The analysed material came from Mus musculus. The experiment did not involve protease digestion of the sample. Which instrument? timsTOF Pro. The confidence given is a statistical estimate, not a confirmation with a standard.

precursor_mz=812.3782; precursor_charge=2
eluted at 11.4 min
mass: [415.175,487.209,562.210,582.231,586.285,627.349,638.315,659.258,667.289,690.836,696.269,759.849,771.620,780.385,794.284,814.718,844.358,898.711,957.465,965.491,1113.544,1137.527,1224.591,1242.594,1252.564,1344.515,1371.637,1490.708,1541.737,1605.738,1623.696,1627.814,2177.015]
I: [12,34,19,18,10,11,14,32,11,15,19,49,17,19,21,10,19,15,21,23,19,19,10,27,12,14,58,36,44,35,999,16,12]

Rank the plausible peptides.
AGDKDGDGKIGVEEFS (very high)

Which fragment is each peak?
487.209 b5
659.258 b7
667.289 y6
690.836 y13^2
759.849 b15^2
780.385 y7
957.465 b10
965.491 y9
1113.544 b12
1137.527 y11
1224.591 b13-H2O
1242.594 b13
1252.564 y12
1371.637 b14

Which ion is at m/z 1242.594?
m/z 1242.594 is identified as b13, representing the first 13 residues (AGDKDGDGKIGVE), charge 1+.

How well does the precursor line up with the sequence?
The expected m/z is 812.3785, making the error -0.3 ppm.